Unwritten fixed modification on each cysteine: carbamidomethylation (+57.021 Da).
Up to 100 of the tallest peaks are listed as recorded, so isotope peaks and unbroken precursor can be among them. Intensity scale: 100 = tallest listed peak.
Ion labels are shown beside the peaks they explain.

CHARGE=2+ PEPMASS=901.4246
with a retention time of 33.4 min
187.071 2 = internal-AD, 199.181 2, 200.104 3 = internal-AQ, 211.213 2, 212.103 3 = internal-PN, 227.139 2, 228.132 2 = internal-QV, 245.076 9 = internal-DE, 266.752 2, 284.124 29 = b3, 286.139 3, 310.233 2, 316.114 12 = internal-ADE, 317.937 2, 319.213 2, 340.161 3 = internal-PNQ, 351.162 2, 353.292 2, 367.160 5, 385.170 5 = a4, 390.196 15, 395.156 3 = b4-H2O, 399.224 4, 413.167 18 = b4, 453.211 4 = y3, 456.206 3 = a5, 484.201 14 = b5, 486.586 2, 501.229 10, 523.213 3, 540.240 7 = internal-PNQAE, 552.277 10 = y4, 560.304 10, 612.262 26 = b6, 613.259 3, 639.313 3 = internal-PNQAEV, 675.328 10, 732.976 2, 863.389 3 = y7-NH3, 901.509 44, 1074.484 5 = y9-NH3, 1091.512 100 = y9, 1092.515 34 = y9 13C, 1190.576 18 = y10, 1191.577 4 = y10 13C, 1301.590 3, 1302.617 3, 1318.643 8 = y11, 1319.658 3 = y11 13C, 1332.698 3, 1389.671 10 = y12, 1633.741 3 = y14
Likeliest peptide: PADEAQVPNQAEVYDR, probability 99%
Mods: none
Elemental formula: C76H116N22O29
Error: +3.8 ppm
Share of listed intensity explained: 72%
Bonds covered: 8 of 15
Protein match: Alkylglycerone-phosphate synthase (LMXM_29_0120, E9B0D7)
Residues: 2-17

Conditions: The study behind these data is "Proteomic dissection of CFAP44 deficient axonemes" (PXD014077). The analysed material came from Leishmania mexicana MHOM/GT/2001/U1103. Sample details: strain: MHOM/GT/2001/U1103 Cas9 T7; material: flagellar skeletons (axonemes) of promastigotes; genotype: parental (Cas9 T7); extract: detergent- and salt-insoluble flagellar skeleton fraction. The sample was digested using trypsin. Acquired on Q Exactive with HCD.